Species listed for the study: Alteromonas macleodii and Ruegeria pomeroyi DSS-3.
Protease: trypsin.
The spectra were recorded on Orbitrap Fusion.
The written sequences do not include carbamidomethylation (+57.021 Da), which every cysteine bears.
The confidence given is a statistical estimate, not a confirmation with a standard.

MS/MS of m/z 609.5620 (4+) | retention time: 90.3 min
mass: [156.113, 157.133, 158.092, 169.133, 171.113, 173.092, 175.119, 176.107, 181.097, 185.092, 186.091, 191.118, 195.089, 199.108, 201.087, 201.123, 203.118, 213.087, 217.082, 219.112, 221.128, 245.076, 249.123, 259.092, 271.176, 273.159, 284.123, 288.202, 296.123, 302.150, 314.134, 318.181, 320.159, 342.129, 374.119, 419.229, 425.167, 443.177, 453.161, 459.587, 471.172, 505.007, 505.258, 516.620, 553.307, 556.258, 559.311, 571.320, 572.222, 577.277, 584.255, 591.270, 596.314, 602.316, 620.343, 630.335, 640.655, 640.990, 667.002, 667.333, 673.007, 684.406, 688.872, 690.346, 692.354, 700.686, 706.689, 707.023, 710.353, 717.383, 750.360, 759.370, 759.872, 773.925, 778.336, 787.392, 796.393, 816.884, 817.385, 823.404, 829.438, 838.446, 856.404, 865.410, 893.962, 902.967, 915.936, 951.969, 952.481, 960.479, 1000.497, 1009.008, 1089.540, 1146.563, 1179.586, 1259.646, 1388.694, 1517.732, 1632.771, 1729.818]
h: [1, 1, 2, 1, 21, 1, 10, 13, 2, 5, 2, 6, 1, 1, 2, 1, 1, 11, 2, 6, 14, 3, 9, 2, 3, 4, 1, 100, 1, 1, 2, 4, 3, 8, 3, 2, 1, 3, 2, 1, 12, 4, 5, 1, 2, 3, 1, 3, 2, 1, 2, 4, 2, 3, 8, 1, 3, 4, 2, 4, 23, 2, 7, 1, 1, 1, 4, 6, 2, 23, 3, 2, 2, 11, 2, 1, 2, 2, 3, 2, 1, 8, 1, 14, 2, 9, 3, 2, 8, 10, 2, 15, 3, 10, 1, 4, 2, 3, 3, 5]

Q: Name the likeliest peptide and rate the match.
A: VAFTPDEEIGHGVNERLPADLR
Posterior probability: 99%
Also possible: none

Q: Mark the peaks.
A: 288.202 y2 | 717.383 y13 2+ | 673.007 y18 3+ | 171.113 b2 | 1009.008 y18 2+ | 221.128 int FT-CO | 471.172 int PDEE | 213.087 int PD | 773.925 y14 2+ | 175.119 y1 | 960.479 y17 2+ | 902.967 y16 2+ | 249.123 int FT | 342.129 int PDE | 620.343 y11 2+ | 838.446 y15 2+ | 688.872 y12 2+ | 219.112 int AF | 191.118 int AF-CO | 707.023 y19 3+ isotope | 185.092 int PD-CO | 318.181 b3 | 706.689 y19 3+ | 640.990 y17 3+ isotope | 320.159 int AFT | 271.176 y2-NH3 | 374.119 int DEE | 602.316 y16 3+ | 443.177 int TPDE | 245.076 int DE | 640.655 y17 3+ | 571.320 y5 | 419.229 b4 | 553.307 y5-H2O | 314.134 int TPD | 584.255 int PDEEI | 259.092 int EE | 181.097 int TP-H2O | 217.082 int DE-CO | 1000.497 y18-NH3 2+ | 893.962 y16-H2O 2+ | 684.406 y6 | 951.969 y17-NH3 2+ | 158.092 y1-NH3 | 459.587 y12 3+ | 284.123 int PAD | 829.438 y15-H2O 2+ | 195.089 int GH | 296.123 int TPD-H2O | 199.108 int TP | 302.150 int AFT-H2O

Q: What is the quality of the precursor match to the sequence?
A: Calculated m/z 609.5633 implies an error of -2.1 ppm.